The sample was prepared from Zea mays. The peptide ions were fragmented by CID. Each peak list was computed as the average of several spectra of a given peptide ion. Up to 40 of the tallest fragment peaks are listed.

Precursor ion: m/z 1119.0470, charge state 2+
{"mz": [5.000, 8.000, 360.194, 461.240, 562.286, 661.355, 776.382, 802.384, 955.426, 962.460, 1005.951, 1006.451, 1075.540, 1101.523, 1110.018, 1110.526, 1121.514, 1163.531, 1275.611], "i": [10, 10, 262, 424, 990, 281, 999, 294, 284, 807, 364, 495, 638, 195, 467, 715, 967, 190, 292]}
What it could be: {"LITSSGDQTC[Carbamidomethyl]VLWDVTTGQR": "99%"}
Formula: C94H153N27O34S
Explained intensity: 84%
Protein match: Guanine nucleotide-binding protein subunit beta (GB1, P49178)
Species: Zea mays
Ion assignments:
776.382: y7
562.286: y5
962.460: y8
1110.526: parent-NH3 2+
1075.540: y9
1006.451: y18 2+ isotope
1110.018: parent-H2O 2+
461.240: y4
1005.951: y18 2+
802.384: b8
1275.611: b12
955.426: y17 2+
661.355: y6
360.194: y3